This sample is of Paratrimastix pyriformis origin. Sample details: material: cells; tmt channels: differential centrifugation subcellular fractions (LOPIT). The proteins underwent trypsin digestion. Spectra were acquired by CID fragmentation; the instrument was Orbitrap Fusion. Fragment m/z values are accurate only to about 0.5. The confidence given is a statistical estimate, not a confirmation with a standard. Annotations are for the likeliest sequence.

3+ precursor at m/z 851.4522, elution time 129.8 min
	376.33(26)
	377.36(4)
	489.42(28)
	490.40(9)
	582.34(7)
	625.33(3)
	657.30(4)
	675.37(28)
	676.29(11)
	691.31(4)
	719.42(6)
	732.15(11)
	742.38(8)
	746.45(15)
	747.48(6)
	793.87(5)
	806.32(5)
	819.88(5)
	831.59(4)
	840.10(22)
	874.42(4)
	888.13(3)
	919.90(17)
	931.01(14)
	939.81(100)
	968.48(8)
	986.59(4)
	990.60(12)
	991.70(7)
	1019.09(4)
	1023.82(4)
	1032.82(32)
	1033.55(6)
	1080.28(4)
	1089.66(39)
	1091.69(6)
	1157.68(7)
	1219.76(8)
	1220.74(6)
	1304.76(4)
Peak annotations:
- y1 +K(tmt), 376.33
- y2 +L, 489.42
- y3 +W, 675.37
- y4 +A, 746.45
- b4, 691.31
- b5 +D, 806.32
- b7 +IA, 990.60
- b8 +T, 1091.69
- b11^2+ +QNE, 732.15
- b13^2+ +DT, 840.10
- b15^2+ +QA, 939.81
- b16^2+ +W, 1032.82
- b17-18^2+, 1080.28
- y1 13C, 377.36
- y2 13C, 490.40
- y3 13C, 676.29
- y4 13C, 747.48
- b7 13C, 991.70
Best candidate: (tmt)-QFSVDIATQNEDTQAWLK(tmt) [99%]
PTMs: a TMT 6/10/11-plex tag on the N-terminus and a TMT 6/10/11-plex tag on K18; Molecular formula: C108[13C]8H180N26[15N]2O36; Calculated mass: 2551.3324 Da; Precursor error: +0.9 ppm; Backbone bonds with an ion: 10 of 17; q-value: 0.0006; Species: Paratrimastix pyriformis; Termini: one end was not made by the enzyme; Stretches of unproven order: Q1-V4, I6-A7, Q9-E11, D12-T13